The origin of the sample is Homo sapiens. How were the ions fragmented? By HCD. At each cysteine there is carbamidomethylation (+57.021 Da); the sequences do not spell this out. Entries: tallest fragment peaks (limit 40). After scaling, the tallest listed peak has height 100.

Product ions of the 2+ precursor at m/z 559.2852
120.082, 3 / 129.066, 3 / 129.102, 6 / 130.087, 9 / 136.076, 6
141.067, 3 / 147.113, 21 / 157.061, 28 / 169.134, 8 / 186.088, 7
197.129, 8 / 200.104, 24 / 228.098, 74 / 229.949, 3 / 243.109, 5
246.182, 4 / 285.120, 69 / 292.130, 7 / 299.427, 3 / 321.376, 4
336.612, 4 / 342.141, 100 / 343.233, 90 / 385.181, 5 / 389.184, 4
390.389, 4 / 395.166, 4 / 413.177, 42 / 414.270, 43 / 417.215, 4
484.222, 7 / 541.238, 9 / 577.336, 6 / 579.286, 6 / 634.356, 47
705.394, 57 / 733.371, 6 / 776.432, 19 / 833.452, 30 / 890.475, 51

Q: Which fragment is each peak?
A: [(129.066, "a2"), (129.102, "y1-H2O"), (130.087, "y1-NH3"), (136.076, "immonium Y"), (147.113, "y1"), (157.061, "b2"), (169.134, "internal PV-CO"), (186.088, "internal GAG"), (197.129, "internal PV"), (200.104, "a3"), (228.098, "b3"), (243.109, "internal GAGG"), (246.182, "y2"), (285.120, "b4"), (292.130, "internal AGY"), (342.141, "b5"), (343.233, "y3"), (385.181, "a6"), (389.184, "internal GYAP"), (395.166, "b6-H2O"), (413.177, "b6"), (414.270, "y4"), (541.238, "b8"), (577.336, "y5"), (634.356, "y6"), (705.394, "y7"), (776.432, "y8"), (833.452, "y9"), (890.475, "y10")]

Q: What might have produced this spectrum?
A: [+42.0106]-GGAGGAAGYAPVK
Match confidence: near certain, 99%

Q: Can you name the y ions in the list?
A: y1, y2, y3, y4, y5, y6, y7, y8, y9 and y10.